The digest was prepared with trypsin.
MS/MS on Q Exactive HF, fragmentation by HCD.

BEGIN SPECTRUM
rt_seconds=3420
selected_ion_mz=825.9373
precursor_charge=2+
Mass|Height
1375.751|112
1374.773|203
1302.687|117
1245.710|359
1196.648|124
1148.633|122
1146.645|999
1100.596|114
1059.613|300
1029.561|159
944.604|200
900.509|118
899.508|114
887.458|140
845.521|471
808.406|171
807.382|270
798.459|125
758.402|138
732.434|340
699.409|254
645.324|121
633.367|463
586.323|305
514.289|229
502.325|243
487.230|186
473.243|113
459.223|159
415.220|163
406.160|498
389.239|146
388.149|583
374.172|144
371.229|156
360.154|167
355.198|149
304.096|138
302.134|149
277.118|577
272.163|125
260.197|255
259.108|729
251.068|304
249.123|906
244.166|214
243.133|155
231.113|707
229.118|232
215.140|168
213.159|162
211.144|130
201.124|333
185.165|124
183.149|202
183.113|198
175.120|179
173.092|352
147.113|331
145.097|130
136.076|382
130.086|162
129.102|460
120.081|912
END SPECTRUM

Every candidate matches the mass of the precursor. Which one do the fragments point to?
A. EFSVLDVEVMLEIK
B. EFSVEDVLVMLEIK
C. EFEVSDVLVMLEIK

Pick C, EFEVSDVLVMLEIK. Matching the b and y ions to the spectrum gives 8 for A, 10 for B and 12 for C.

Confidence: 0.99
Explained peaks: immonium F = 120.081, y1-H2O = 129.102, y1-NH3 = 130.086, y1 = 147.113, int(VL-CO) = 185.165, int(EV-CO) = 201.124, int(VL) = 213.159, int(LE-CO) = 215.140, int(EV) = 229.118, int(LE) = 243.133, a2 = 249.123, b2-H2O = 259.108, y2 = 260.197, b2 = 277.118, int(VSD) = 302.134, y3-H2O = 371.229, int(MLE) = 374.172, b3-H2O = 388.149, y3 = 389.239, b3 = 406.160, int(SDVL) = 415.220, int(VMLE) = 473.243, y4 = 502.325, y5 = 633.367, y6 = 732.434, y7 = 845.521, y9 = 1059.613, y10 = 1146.645, y11 = 1245.710